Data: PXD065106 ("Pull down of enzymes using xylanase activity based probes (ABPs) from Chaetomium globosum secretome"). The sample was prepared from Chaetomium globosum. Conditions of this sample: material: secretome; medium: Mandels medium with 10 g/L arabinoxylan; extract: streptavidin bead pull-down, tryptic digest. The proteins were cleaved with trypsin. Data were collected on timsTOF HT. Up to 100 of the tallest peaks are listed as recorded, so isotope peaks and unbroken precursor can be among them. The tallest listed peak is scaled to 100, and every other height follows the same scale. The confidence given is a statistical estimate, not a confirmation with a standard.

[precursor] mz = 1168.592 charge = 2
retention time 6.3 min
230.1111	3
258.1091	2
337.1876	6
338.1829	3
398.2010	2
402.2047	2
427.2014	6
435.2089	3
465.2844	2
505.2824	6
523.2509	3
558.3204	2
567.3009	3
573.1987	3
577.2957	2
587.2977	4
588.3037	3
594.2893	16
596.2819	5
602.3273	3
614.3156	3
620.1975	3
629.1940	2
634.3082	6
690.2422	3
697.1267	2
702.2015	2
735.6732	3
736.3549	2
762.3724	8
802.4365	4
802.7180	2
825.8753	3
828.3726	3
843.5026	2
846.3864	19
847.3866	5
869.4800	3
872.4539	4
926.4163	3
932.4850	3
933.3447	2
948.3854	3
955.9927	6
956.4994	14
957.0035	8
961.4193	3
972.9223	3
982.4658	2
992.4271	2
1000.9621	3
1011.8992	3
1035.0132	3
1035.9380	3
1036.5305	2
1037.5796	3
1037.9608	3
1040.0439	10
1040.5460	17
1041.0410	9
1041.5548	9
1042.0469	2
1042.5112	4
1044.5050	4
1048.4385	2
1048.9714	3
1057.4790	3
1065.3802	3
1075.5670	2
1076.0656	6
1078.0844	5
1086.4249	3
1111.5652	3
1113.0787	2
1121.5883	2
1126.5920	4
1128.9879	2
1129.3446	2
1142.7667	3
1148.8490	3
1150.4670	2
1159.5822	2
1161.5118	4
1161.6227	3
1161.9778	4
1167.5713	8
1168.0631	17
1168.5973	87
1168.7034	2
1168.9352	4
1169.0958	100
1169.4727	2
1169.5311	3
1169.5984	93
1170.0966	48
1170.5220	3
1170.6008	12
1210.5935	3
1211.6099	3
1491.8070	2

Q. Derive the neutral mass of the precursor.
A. The expression (m/z − 1.00728) × 2 evaluates to 2335.169 Da.

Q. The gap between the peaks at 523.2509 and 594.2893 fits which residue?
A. The gap amounts to 71.0384; the matching residue is alanine (A) at residue mass 71.0371.

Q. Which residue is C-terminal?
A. Lysine (K).

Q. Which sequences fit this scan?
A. DAAPAPAPAPAPVPAPVPDGTAEEK
Confidence: very strong, 99%

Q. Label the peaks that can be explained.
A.
1169.0958,parent++ iso1
1169.5984,parent++ iso2
1168.5973,parent++
1170.0966,parent++ iso3
846.3864,y8
1040.5460,y22++ iso1
594.2893,b7
956.4994,y20++ iso1
1040.0439,y22++
1041.0410,y22++ iso2
957.0035,y20++ iso2
762.3724,b9
955.9927,y20++
634.3082,y6
337.1876,internal-APAP
847.3866,y8 iso1
1126.5920,b13
1042.5112,y10
1210.5935,y12
828.3726,y8-H2O
523.2509,b6
230.1111,a3
258.1091,b3
577.2957,internal-PAPVPD
1075.5670,y23++
1159.5822,parent-H2O++

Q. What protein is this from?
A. threonine--tRNA ligase (CHGG_00402, Q2HHA2), residues 520 to 544.

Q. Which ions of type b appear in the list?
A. b3, b6, b7, b9 and b13.

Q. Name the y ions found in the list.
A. y6, y8, y10, y12, y20, y22 and y23.

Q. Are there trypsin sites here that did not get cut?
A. No site was missed.